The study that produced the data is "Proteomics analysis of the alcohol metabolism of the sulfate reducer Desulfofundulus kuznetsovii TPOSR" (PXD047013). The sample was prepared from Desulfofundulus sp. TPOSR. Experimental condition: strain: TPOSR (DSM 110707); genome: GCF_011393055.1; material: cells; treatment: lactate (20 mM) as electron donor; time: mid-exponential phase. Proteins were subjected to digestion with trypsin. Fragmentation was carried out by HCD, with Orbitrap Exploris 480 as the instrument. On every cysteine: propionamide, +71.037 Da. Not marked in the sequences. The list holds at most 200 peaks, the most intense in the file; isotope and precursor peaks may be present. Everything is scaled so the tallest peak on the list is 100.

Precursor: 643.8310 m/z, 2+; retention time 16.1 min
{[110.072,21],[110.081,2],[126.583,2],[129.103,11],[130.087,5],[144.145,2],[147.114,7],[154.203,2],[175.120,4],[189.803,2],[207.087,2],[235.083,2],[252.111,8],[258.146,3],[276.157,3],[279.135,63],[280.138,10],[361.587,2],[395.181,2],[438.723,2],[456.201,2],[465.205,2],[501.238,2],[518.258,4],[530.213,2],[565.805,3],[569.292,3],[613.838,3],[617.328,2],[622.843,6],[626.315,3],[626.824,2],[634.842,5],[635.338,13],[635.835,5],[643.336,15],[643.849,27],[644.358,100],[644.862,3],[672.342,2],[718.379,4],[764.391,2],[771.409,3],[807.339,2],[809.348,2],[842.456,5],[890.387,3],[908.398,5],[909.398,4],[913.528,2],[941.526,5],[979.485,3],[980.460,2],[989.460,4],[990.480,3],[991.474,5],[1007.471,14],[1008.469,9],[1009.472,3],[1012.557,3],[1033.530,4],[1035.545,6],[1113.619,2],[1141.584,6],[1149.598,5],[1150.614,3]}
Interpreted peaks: {"147.114": "y1 +K", "276.157": "y2 +E", "518.258": "y4 +NQ", "617.328": "y5 +V", "718.379": "y6 +T", "1035.545": "y9 +GFI", "1149.598": "y10 +N", "252.111": "b2 +HN", "456.201": "b4 +GF", "569.292": "b5 +I", "129.103": "y1-H2O", "130.087": "y1-NH3", "258.146": "y2-H2O", "501.238": "y4-NH3", "235.083": "b2-NH3", "110.072": "imm. H"}
Potential peptides:
1. HNGFITVNQEK, probability 99%
Molecular formula: C56H87N17O18
Error: +4.6 ppm
Explained intensity: 19%
Bond coverage: 8 of 10
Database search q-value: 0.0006
Specificity: one end was not made by the enzyme
Stretches of unproven order: G3-F4, N8-Q9